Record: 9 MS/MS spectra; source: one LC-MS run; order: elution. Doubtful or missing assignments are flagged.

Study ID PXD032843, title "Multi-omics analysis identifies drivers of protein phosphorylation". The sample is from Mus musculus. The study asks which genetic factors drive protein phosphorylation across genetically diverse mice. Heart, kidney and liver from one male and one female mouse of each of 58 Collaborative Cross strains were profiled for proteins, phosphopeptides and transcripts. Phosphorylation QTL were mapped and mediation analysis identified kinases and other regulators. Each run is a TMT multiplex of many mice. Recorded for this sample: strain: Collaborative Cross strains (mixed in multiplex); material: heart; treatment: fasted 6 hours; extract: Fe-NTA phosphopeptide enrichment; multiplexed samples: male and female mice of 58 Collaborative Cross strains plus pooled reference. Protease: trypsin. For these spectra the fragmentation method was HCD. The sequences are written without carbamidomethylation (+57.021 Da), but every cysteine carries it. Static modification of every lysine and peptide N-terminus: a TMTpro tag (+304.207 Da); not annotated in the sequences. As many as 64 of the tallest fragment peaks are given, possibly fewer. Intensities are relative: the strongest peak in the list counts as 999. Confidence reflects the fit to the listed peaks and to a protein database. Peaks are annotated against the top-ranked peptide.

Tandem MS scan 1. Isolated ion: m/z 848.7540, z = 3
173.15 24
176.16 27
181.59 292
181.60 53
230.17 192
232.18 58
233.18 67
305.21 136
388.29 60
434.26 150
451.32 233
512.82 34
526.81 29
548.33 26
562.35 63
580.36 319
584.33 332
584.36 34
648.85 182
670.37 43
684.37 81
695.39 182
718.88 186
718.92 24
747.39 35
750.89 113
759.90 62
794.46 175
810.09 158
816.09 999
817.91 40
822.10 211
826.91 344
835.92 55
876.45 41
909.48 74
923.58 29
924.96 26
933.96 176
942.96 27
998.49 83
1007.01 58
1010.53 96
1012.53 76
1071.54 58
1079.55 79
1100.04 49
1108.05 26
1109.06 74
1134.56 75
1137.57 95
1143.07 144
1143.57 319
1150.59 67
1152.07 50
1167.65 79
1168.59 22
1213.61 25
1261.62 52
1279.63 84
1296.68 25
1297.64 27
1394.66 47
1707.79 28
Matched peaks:
305.21 → tag ion
434.26 → b1
451.32 → y1
526.81 → b4++
562.35 → y2-H2O
580.36 → y2
584.33 → b5++
648.85 → b6++
684.37 → b7++
695.39 → y3
718.88 → b8-H3PO4++
794.46 → y4
816.09 → precursor-H3PO4+++
826.91 → b10-H3PO4++
876.45 → b11-H3PO4++
909.48 → y5
923.58 → b3
933.96 → b12-H3PO4++
998.49 → b13-H3PO4++
1007.01 → y13-H3PO4++
1010.53 → y6
1079.55 → y7-H3PO4
1150.59 → y8-H3PO4
1167.65 → b5
1279.63 → y9-H3PO4
1296.68 → b6
1394.66 → y10-H3PO4
Assignment: EGKEDEAS[+79.9663]TDVDEK
Reliability: 98%
Other contenders: nothing close

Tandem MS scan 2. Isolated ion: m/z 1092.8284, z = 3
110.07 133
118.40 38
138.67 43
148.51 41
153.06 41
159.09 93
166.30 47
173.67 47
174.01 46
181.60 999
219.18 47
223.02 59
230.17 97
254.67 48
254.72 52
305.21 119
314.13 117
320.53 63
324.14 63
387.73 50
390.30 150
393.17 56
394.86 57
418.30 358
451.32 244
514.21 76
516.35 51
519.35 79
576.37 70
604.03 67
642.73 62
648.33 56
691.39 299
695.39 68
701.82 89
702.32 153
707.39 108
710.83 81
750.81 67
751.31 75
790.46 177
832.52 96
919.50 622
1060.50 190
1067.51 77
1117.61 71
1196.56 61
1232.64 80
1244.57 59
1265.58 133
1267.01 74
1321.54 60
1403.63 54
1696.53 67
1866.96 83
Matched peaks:
110.07 → imm(H)
159.09 → imm(W)
305.21 → tag ion
314.13 → internal-PTD
324.14 → internal-WH
390.30 → a1
418.30 → b1
451.32 → y1
514.21 → internal-PTDAE
519.35 → b2
576.37 → b3
691.39 → b4
695.39 → y3
701.82 → y9-H3PO4++
750.81 → y9++
751.31 → y9++ isotope
790.46 → b5
919.50 → b6
1067.51 → y6
1117.61 → b8
1196.56 → y7
1232.64 → b9
1244.57 → y19-H3PO4++
1265.58 → y8-H3PO4
Assignment: ITGDVEPTDAESAWHS[+79.9663]ENEEEDK
Reliability: 99%
Other contenders: nothing close

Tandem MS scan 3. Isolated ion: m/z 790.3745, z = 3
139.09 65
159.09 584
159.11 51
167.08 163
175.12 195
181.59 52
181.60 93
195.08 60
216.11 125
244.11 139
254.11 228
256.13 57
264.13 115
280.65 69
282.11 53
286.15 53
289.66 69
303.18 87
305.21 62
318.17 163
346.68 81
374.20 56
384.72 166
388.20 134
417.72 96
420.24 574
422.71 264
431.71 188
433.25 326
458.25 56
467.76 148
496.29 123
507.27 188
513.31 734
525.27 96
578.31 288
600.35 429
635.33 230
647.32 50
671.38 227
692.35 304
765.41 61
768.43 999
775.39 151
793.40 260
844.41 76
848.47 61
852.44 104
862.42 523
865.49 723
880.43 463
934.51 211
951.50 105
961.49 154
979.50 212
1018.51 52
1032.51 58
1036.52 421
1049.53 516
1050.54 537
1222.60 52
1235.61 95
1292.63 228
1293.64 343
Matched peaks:
159.09 → imm(W)
175.12 → y1
216.11 → internal-GW-CO
244.11 → internal-GW
256.13 → internal-PAS
286.15 → y2-NH3
303.18 → y2
305.21 → tag ion
384.72 → y7++
420.24 → b1
433.25 → y8++
467.76 → y9-H2O++
496.29 → y4-NH3
513.31 → y4
525.27 → y10-H2O++
600.35 → y5
671.38 → y6
768.43 → y7
775.39 → b6-H3PO4
848.47 → y8-NH3
862.42 → b7-H3PO4
865.49 → y8
934.51 → y9-H2O
961.49 → b8-H3PO4
1018.51 → b9-H3PO4
1049.53 → y10-H2O
1050.54 → y10-H2O isotope
1235.61 → y11-H2O
1292.63 → y12-H2O
1293.64 → y12-H2O isotope
Assignment: N[+0.9840]S[+79.9663]AGGTSVGWDSPPASPLQR
Reliability: 80%
Other contenders: nothing close

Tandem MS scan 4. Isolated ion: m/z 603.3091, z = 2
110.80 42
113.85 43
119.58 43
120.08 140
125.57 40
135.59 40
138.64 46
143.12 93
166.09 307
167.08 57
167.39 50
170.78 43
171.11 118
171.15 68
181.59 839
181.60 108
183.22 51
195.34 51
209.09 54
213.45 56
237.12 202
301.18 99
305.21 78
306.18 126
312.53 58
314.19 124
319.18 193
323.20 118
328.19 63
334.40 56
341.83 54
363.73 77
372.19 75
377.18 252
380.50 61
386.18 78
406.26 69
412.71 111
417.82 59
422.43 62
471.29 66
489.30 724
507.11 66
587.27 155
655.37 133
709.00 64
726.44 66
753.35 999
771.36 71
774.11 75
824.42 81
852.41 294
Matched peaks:
120.08 → imm(F)
143.12 → internal-VA-CO
166.09 → y1
171.11 → internal-VA
237.12 → y2
305.21 → tag ion
406.26 → b1
489.30 → b2-H3PO4
587.27 → b2
753.35 → b4-H2O
771.36 → b4
852.41 → b5-H2O
Assignment: TT[+79.9663]PSVVAF
Reliability: 99%
Other contenders: nothing close

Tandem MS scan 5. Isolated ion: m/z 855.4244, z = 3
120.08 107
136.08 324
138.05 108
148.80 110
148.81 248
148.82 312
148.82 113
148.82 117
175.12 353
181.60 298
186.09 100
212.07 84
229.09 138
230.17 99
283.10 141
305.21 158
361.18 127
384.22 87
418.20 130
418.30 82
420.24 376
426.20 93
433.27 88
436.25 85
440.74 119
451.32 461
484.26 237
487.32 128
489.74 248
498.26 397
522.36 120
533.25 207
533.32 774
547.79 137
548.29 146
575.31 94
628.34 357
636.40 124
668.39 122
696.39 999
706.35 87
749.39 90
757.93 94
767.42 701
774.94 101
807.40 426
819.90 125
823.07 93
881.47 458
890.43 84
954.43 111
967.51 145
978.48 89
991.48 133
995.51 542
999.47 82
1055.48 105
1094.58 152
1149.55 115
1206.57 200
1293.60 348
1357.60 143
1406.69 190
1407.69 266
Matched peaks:
136.08 → imm(Y)
175.12 → y1
186.09 → internal-AN
229.09 → internal-NN
305.21 → tag ion
361.18 → y3
420.24 → b1
533.32 → b2
628.34 → y6
668.39 → a3
696.39 → b3
767.42 → b4
881.47 → b5
954.43 → y8
967.51 → a6
978.48 → b6-NH3
995.51 → b6
1055.48 → y9
1094.58 → b7
1357.60 → y13
Assignment: DLYANNVLSGGTTM[+31.9898]YPGIADR
Reliability: 90%
Other contenders: nothing close

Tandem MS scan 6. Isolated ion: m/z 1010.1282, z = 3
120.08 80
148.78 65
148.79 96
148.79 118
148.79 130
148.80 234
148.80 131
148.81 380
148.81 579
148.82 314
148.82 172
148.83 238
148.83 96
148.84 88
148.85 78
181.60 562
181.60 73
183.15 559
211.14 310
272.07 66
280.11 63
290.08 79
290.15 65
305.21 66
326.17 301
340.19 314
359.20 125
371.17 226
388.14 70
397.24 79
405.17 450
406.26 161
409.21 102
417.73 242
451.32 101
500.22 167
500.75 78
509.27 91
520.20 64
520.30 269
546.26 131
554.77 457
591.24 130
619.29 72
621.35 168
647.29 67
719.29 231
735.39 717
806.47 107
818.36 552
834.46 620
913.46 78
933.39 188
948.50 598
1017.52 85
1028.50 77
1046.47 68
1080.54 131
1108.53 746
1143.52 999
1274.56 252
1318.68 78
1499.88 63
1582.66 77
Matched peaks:
120.08 → imm(F)
183.15 → internal-PI-CO
211.14 → internal-PI
272.07 → internal-EC-H2O
290.08 → internal-EC
305.21 → tag ion
326.17 → internal-PLD
340.19 → internal-PIE
371.17 → internal-CPI
388.14 → y3-NH3
405.17 → y3
406.26 → b1
500.22 → internal-CPIE
520.20 → y4
520.30 → b2
591.24 → y5
621.35 → b3
647.29 → internal-PIECF
719.29 → y6
735.39 → b4
806.47 → a5
818.36 → y7
834.46 → b5
933.39 → y8
948.50 → b6
1046.47 → y9
1080.54 → a7
1108.53 → b7
1143.52 → y10
1274.56 → y11
1318.68 → b9
Assignment: TNTNVNCPIECFMPLDVQADRDD
Reliability: 99%
Other contenders: nothing close

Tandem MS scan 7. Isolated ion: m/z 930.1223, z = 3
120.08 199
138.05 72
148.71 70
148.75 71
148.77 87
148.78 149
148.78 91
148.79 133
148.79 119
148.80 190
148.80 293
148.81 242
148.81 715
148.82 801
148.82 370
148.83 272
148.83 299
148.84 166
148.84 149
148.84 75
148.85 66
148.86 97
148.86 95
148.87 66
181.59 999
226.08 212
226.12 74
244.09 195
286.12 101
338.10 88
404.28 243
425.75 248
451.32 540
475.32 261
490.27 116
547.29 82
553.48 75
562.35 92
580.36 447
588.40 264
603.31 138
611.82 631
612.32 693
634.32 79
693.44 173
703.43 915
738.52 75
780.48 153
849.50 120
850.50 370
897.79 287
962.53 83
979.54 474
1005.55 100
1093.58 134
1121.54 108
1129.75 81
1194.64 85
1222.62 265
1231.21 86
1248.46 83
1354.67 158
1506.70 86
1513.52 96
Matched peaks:
120.08 → imm(F)
404.28 → b1
451.32 → y1
475.32 → b2
562.35 → y2-H2O
580.36 → y2
588.40 → b3
693.44 → y3
703.43 → b4
780.48 → y4
849.50 → y5-H3PO4
850.50 → b5
979.54 → b6
1093.58 → b7
1121.54 → y7
1194.64 → a8
1222.62 → b8
Assignment: VALDFENEMATAASSS[+79.9663]SLEK
Reliability: 70%
Other contenders: VALDFENEMATAAS[+79.9663]SSSLEK (confidence 15%); VALDFENEMATAASS[+79.9663]SSLEK (confidence 10%)
Positional isomers that this scan does not fully resolve.

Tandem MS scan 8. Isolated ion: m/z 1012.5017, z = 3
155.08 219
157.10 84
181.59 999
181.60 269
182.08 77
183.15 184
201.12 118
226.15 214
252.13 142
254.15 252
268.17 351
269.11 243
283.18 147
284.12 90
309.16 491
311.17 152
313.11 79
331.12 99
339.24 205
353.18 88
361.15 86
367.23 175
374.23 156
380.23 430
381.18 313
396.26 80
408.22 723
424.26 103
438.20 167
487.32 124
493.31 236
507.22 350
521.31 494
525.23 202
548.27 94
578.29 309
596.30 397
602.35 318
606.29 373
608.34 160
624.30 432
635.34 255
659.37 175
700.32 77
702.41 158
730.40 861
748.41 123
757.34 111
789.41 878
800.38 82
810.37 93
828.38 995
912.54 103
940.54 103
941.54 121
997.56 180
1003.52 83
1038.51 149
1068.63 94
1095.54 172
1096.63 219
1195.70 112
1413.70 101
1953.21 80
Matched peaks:
182.08 → y1
252.13 → internal-PPG
254.15 → internal-VPG
268.17 → internal-PIG
269.11 → y2
284.12 → internal-PGE
309.16 → internal-PGPG
311.17 → internal-GPGV
313.11 → internal-DQS-H2O
331.12 → internal-DQS
367.23 → internal-PIGV
381.18 → internal-PPGE
408.22 → internal-PGPGV
438.20 → internal-PPGEG
487.32 → b2-H3PO4
521.31 → internal-PGPGVI
525.23 → internal-PPGEGS
602.35 → b3-H3PO4
635.34 → y6
659.37 → b4-H3PO4
700.32 → b3
730.40 → b5-H3PO4
757.34 → b4
789.41 → y8
800.38 → a5
810.37 → b5-H2O
828.38 → b5
940.54 → b7-H3PO4
941.54 → b7-H3PO4 isotope
997.56 → b8-H3PO4
1038.51 → b7
1095.54 → b8
1096.63 → b9-H3PO4
1195.70 → b10-H3PO4
Assignment: S[+79.9663]LDGAPIGVVDQSPPGEGSVPGPGVISY
Reliability: 90%
Other contenders: nothing close

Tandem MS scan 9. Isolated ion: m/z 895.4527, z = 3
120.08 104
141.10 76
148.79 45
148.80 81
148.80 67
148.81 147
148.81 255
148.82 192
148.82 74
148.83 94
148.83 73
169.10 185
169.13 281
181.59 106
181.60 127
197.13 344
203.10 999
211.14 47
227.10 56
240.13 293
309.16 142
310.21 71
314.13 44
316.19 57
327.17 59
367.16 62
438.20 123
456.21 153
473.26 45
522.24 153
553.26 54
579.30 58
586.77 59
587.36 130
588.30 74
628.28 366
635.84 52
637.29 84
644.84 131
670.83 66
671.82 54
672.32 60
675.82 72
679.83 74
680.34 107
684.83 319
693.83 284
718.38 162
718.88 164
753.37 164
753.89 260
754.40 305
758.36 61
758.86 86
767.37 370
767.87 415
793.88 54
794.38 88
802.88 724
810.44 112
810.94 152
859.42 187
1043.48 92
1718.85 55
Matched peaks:
120.08 → imm(F)
141.10 → internal-PA-CO
169.10 → internal-PA
169.13 → internal-PV-CO
197.13 → internal-PV
203.10 → y2
211.14 → internal-LP
227.10 → internal-EP
240.13 → internal-PAA
310.21 → internal-PVI
314.13 → internal-SEP
316.19 → y3
327.17 → internal-PAAS
456.21 → internal-PAASE
473.26 → b7-H3PO4++
522.24 → b7++
553.26 → internal-PAASEP
586.77 → b8++
587.36 → b3-H2O
588.30 → b9-H3PO4++
628.28 → b9-H2O++
637.29 → b9++
644.84 → b10-H3PO4++
684.83 → b10-H2O++
693.83 → b10++
718.38 → b11-H3PO4++
718.88 → b11-H3PO4++ isotope
753.89 → b12-H3PO4++
754.40 → b12-H3PO4++ isotope
758.36 → b11-H2O++
758.86 → b11-H2O++ isotope
767.37 → b11++
767.87 → b11++ isotope
793.88 → b12-H2O++
794.38 → b12-H2O++ isotope
802.88 → b12++
810.44 → b13-H3PO4++
810.94 → b13-H3PO4++ isotope
859.42 → b13++
1043.48 → b7
Assignment: RGSGS[+79.9663]VDETLFALPAASEPVIPS
Reliability: 60%
Other contenders: RGS[+79.9663]GSVDETLFALPAASEPVIPS (confidence 30%)
Positional isomers that this scan does not fully resolve.